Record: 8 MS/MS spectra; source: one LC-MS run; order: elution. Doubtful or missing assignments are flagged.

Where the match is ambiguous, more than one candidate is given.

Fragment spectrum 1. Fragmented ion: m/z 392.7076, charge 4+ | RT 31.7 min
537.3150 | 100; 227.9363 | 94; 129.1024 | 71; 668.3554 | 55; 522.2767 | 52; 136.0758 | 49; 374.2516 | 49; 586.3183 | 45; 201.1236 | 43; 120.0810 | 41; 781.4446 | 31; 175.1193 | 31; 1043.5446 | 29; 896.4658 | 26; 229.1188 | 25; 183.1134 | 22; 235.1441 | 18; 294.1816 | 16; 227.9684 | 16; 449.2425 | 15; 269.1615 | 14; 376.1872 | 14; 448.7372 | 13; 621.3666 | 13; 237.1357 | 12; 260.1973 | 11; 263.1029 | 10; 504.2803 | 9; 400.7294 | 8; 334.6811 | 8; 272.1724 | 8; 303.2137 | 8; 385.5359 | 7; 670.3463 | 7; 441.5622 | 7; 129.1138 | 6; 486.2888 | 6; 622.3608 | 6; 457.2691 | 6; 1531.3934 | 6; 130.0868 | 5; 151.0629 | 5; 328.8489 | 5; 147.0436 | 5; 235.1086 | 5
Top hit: LDHRFDLMYAKR picked at isotope +3 (confidence 0.90)
Formula: C70H109N21O18S
Bonds covered: 9 of 11
Peak identities: {"immonium F": 120.08, "immonium R": 129.11, "immonium Y": 136.08, "y1+": 175.12, "a2+": 201.12, "b2+": 229.12, "internal-YA": 235.11, "internal-FD": 263.10, "y4++": 269.16, "y2+": 303.21, "y5++": 334.68, "y3+": 374.25, "internal-FDL": 376.19, "y7++": 448.74, "y7++ M+1": 449.24, "b4+": 522.28, "y4+": 537.32, "y5+": 668.36, "y6+": 781.44, "y7+": 896.47, "y8+": 1043.54}

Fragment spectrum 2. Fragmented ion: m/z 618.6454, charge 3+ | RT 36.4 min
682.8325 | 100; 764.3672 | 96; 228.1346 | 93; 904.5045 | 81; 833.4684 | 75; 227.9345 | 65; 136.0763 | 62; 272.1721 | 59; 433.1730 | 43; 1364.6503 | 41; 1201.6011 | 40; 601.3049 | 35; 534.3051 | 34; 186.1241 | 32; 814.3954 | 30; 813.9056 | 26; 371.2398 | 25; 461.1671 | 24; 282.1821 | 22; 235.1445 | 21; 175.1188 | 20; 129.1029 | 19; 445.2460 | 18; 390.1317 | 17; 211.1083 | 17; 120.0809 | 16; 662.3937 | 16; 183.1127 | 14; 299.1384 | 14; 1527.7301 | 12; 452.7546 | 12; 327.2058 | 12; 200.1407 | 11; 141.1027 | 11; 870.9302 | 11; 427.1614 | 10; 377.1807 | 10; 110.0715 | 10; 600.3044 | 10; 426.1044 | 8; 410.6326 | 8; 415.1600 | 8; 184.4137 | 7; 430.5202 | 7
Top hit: INVYYN(-nh3)EAAGNKYVPR (confidence 0.70); another sequence or form (confidence 0.30)
Peak identities: {"immonium Y": 136.08, "y1+": 175.12, "y3++": 186.12, "a2+": 200.14, "b2-NH3+": 211.11, "b2+": 228.13, "y2+": 272.17, "b3+": 327.21, "y3+": 371.24, "internal-NVY": 377.18, "internal-YN(-nh3)E": 390.13, "y8++": 452.75, "internal-YN(-nh3)EA": 461.17, "y4+": 534.31, "y11++": 601.30, "y5+": 662.39, "y12++": 682.83, "y13++": 764.37, "y14++": 813.91, "y7+": 833.47, "y15++": 870.93, "y8+": 904.50, "y11+": 1201.60, "y12+": 1364.65, "y13+": 1527.73}

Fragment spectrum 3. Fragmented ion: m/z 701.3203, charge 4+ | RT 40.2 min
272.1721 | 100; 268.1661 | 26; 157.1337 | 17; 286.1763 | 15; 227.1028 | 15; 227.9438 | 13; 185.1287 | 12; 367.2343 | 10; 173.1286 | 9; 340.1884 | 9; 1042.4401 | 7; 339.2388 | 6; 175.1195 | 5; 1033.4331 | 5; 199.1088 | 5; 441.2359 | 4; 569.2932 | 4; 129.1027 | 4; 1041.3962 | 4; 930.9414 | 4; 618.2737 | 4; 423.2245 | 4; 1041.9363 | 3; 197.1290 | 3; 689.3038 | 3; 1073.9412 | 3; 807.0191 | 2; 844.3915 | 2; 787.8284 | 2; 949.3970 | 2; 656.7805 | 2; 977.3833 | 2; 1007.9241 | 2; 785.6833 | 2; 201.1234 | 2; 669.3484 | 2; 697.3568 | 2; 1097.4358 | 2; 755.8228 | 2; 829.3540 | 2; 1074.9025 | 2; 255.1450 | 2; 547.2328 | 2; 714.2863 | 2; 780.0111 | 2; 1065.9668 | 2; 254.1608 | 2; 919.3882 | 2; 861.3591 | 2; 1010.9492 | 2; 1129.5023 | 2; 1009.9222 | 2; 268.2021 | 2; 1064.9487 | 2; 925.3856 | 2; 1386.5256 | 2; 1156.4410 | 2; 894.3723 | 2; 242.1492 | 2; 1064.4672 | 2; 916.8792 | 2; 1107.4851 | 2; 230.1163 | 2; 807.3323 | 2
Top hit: ALTVPELTQQM(ox)FDSKNMM(diox)AAC(cam)DPR (confidence 0.55); ALTVPELTQQM(ox)FDSKNM(diox)MAAC(cam)DPR (confidence 0.35)
Peak identities (top candidate): {"a2+": 157.13, "internal-TV-CO": 173.13, "y1+": 175.12, "b2+": 185.13, "internal-VP": 197.13, "internal-PE-CO": 199.11, "internal-TV": 201.12, "internal-PE": 227.10, "internal-TQ": 230.12, "y2-H2O+": 254.16, "y2-NH3+": 255.15, "b3-H2O+": 268.17, "y2+": 272.17, "b3+": 286.18, "internal-PEL": 340.19, "b4-H2O+": 367.23, "internal-PELT": 441.24, "y4+": 547.23, "internal-PELTQ": 569.29, "y5+": 618.27, "y11++": 656.78, "y6+": 689.30, "internal-PELTQQ": 697.36, "y12++": 714.29, "y13++": 787.83, "y15++": 925.39, "y9+": 1097.44}

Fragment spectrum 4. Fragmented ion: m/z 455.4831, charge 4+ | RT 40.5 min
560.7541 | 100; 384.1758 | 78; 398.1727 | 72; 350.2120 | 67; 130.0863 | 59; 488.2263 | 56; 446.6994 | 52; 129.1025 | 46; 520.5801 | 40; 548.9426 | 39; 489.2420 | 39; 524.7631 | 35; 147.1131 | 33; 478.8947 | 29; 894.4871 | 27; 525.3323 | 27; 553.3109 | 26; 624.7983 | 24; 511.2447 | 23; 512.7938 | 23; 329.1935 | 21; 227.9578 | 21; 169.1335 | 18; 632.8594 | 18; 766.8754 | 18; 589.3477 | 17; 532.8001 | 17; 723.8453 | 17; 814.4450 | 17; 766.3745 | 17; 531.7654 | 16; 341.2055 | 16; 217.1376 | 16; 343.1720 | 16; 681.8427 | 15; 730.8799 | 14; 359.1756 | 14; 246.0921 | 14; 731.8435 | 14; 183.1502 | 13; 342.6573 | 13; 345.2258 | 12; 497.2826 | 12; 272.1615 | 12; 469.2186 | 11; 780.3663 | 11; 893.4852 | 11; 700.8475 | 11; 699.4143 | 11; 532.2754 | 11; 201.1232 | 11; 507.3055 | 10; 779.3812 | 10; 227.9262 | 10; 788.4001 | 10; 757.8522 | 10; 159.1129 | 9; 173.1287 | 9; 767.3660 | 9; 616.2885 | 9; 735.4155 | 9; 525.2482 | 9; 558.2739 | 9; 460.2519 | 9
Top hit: IMNVIGEPIDERGPIK plus a calcium ion in place of two protons (+37.947 Da), site not determined (confidence 0.90)
Peak identities: {"y1-H2O+": 129.10, "y1-NH3+": 130.09, "y1+": 147.11, "a2+": 217.14, "y6-H2O++": 341.21, "internal-ERG": 343.17, "y6++": 350.21, "b3+": 359.18, "y9++": 512.79, "y11-NH3++": 616.29, "y11++": 624.80, "y6+": 699.41, "y13++": 730.88, "b13++": 731.84, "y14-NH3++": 779.38, "b14++": 780.37, "y7+": 814.45}

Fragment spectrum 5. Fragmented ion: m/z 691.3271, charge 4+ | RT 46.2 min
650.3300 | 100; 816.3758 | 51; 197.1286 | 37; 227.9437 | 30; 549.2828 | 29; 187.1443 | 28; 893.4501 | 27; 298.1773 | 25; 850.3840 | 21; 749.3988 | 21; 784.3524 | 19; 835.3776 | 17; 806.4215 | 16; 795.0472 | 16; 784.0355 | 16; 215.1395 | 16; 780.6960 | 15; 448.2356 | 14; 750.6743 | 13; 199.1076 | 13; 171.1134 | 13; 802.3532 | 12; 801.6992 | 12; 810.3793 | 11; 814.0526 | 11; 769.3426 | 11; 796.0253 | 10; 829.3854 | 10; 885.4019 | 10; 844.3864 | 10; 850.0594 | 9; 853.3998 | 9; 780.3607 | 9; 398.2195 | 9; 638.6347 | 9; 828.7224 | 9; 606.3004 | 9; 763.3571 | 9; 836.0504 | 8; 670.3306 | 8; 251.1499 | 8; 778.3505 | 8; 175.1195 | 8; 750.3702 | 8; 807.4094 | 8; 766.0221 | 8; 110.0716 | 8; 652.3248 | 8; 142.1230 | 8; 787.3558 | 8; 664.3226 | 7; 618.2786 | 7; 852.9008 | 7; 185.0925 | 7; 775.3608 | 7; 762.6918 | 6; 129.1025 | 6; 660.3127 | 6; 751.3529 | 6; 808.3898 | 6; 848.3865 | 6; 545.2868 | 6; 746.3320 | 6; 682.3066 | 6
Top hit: not identified

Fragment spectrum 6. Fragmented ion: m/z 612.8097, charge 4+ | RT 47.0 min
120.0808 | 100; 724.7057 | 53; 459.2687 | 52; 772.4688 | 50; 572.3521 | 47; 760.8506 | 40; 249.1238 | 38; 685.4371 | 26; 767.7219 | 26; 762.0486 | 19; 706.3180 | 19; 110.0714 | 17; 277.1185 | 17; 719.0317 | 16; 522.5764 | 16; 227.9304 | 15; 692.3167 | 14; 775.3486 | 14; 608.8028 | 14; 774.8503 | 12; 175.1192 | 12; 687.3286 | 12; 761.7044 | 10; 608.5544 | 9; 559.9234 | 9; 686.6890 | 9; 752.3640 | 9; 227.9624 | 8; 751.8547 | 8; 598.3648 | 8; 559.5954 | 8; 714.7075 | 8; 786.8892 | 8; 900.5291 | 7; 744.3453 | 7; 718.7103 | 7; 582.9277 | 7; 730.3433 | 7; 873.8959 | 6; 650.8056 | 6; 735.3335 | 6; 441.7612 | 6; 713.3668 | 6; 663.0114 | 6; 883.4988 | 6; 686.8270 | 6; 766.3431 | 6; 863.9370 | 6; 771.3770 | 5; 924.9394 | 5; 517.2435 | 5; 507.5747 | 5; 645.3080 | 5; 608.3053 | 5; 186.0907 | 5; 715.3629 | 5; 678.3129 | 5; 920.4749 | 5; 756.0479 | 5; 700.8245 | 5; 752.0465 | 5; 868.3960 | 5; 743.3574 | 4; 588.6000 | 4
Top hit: no peptide assigned

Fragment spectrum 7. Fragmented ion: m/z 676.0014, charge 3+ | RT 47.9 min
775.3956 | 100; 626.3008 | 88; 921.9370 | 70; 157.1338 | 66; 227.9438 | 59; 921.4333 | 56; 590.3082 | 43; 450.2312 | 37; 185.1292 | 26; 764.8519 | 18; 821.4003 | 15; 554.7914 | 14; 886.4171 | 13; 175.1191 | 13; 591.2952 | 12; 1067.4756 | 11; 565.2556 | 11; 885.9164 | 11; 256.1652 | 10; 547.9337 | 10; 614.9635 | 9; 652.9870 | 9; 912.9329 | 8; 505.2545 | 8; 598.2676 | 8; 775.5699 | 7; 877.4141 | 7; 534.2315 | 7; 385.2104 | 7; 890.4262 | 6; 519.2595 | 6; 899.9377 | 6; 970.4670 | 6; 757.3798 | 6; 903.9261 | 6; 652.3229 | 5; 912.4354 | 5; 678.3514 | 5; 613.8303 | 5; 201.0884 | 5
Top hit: AIAELGIYPAVDPLDSTSR and a potassium ion in place of a proton (+37.956 Da), position not fixed by the fragments (confidence 0.90)
Peak identities: {"a2+": 157.13, "y1+": 175.12, "b2+": 185.13, "internal-AE": 201.09, "b3+": 256.17, "b4+": 385.21, "y4+": 450.23, "y5+": 565.26, "y11++": 598.27, "y18+++": 652.32, "y6+": 678.35, "y7-H2O+": 757.38, "y14++": 764.85, "y7+": 775.40, "y15++": 821.40, "y16-NH3++": 877.41, "y16++": 885.92, "y16++ M+1": 886.42, "y17-H2O++": 912.44, "y17-NH3++": 912.93, "y17++": 921.43, "y17++ M+1": 921.94}

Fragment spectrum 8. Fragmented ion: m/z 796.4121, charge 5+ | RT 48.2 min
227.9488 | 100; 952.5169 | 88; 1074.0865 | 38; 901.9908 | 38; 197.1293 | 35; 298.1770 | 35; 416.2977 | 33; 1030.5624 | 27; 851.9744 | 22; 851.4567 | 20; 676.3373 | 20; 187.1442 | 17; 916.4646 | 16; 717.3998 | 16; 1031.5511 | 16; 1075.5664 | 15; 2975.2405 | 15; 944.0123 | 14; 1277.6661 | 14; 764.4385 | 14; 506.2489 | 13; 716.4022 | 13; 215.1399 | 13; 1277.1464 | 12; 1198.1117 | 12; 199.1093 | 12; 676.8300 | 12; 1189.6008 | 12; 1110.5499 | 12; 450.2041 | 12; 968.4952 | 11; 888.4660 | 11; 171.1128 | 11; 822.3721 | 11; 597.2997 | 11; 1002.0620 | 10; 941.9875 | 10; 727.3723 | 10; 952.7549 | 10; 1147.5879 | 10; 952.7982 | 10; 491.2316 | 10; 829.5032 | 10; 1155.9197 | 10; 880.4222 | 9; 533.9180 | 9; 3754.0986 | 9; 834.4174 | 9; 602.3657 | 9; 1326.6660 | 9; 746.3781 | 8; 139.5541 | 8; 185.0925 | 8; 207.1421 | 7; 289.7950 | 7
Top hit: LTTPTYGDLNHLVSATM(ox)SGVTTC(pam)LRFPGQLNADLRK (confidence 0.40); another sequence or form (confidence 0.60)
Peak identities: {"internal-TP-CO": 171.11, "a2+": 187.14, "b2-H2O+": 197.13, "internal-TP": 199.11, "b2+": 215.14, "b3-H2O+": 298.18, "y3+": 416.30, "y5+": 602.37, "y6+": 716.40, "y13++": 764.44, "y7+": 829.50, "b16-NH3++": 834.42, "y14++": 851.46, "y15++": 901.99, "b17++": 916.46, "y16-NH3++": 944.01, "y16++": 952.52, "y17++": 1002.06, "y18++": 1030.56, "y19++": 1074.09, "y20++": 1147.59, "y21-NH3++": 1189.60, "y21++": 1198.11, "y23++": 1277.15, "b12+": 1326.67}

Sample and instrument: The study's record names Mus musculus and Heterocephalus glaber. Tissue homogenized in RIPA, SDS-PAGE, gel bands (22-65 kDa) excised, reduced, alkylated, trypsin digested, StageTip cleanup; nanoLC C18 on Orbitrap Exploris 480 with FAIMS (-40/-60 V), DDA top 12. Sample conditions: extract: in-gel tryptic digest. Peptides were produced with trypsin as the protease. Tandem mass spectra were obtained on Orbitrap Exploris 480 by means of HCD fragmentation.